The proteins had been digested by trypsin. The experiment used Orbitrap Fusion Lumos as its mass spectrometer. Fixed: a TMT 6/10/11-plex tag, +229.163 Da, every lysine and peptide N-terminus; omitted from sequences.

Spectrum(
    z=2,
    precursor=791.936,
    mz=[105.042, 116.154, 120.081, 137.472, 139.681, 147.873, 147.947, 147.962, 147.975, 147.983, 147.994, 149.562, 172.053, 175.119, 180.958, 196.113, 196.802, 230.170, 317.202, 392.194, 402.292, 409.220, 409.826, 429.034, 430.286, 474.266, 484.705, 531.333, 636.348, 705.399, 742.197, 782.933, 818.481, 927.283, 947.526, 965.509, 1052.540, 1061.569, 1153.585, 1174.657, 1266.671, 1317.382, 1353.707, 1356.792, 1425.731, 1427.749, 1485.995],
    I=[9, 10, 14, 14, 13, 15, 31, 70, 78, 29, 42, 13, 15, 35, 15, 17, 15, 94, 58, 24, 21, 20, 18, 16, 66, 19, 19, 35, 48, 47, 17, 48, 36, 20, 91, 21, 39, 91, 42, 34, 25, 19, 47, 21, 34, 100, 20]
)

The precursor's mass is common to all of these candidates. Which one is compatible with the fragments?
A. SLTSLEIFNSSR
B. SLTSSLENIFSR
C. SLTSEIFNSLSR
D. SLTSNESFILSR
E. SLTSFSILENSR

SLTSSLENIFSR, choice B. The number of matched b and y ions is 8 for A, 15 for B, 8 for C, 8 for D and 8 for E.

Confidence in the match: almost certain
Fragment matches: 120.081 imm. F; 175.119 y1; 230.170 whole tag; 317.202 b1; 392.194 y3-17; 402.292 a2; 409.220 y3; 430.286 b2; 531.333 b3; 636.348 y5; 705.399 b5; 782.933 parent-18^2+; 818.481 b6; 947.526 b7; 965.509 y8; 1052.540 y9; 1061.569 b8; 1153.585 y10; 1174.657 b9; 1266.671 y11